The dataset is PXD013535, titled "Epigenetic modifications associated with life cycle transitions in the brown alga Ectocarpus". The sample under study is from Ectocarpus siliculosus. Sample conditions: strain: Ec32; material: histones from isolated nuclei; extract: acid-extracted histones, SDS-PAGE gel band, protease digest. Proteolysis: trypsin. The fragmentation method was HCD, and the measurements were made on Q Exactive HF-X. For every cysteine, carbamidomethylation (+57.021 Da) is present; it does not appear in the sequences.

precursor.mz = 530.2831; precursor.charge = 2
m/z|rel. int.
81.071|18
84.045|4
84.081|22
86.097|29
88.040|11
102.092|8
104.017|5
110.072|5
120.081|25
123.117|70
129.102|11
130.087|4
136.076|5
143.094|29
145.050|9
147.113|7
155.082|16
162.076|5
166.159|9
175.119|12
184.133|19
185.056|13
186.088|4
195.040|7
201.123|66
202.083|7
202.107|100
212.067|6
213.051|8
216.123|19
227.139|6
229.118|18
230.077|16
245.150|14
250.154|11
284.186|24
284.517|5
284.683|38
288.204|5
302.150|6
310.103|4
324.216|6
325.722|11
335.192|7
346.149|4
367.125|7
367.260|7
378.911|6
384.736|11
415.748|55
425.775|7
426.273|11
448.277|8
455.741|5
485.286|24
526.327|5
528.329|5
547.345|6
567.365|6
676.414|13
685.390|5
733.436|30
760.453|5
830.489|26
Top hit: DNPGFIQLR, probability 99%
Modified residues: none | Formula: C47H74N14O14 | Monoisotopic mass: 1058.5509 Da | Precursor error: +0.7 ppm | Explained intensity: 27% | Taxon: Ectocarpus siliculosus | Observed mass: 1058.552 Da | Stretches of unproven order: D1-N2, F5-Q7
Ion assignments:
84.045,immonium Q-NH3
86.097,immonium L/I
88.040,a1
120.081,immonium F
175.119,y1
202.083,a2
212.067,b2-H2O
213.051,b2-NH3
230.077,b2
288.204,y2
302.150,internal PGF
310.103,b3-NH3
367.125,b4-NH3
415.748,y7^2
676.414,y5
733.436,y6
830.489,y7
Further peaks fit a co-eluting peptide: DIANVVLSTK, charge 2, m/z 530.31; its peaks: y1 147.113, b2 229.118, y3 335.192, y4 448.277, y5 547.345, y7 760.453